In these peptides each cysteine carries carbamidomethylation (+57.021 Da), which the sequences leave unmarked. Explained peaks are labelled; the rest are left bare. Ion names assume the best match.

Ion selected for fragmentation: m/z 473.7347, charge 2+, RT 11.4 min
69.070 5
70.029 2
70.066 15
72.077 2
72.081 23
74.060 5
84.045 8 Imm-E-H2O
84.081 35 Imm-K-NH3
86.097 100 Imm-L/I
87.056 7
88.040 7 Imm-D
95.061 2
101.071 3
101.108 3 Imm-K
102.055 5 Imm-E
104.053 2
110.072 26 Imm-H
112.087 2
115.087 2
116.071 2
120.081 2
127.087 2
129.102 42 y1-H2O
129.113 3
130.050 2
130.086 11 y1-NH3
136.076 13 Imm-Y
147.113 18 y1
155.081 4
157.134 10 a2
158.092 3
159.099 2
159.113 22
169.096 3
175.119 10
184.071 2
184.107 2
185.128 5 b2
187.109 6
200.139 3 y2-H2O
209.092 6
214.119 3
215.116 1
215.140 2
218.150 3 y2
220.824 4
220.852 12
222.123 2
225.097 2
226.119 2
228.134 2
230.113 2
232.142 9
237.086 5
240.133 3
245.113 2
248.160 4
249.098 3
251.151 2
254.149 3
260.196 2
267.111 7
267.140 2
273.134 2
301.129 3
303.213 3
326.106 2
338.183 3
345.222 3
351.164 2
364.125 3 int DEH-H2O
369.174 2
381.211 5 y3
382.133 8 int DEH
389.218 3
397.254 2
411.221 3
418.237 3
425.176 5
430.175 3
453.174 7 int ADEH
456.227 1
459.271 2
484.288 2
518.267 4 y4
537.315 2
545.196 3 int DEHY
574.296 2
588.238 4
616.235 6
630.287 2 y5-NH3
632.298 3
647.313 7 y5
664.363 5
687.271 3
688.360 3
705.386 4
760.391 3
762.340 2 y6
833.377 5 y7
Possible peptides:
#1 IADEHYAK (98%)
Elemental formula: C42H63N11O14; Theoretical neutral mass: 945.4556 Da; Precursor mass error: -0.8 ppm; Backbone bonds with an ion: 7 of 7; Observed mass: 945.455 Da

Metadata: For digestion, trypsin was used. Fragmentation was carried out by HCD, with Q Exactive HF as the instrument.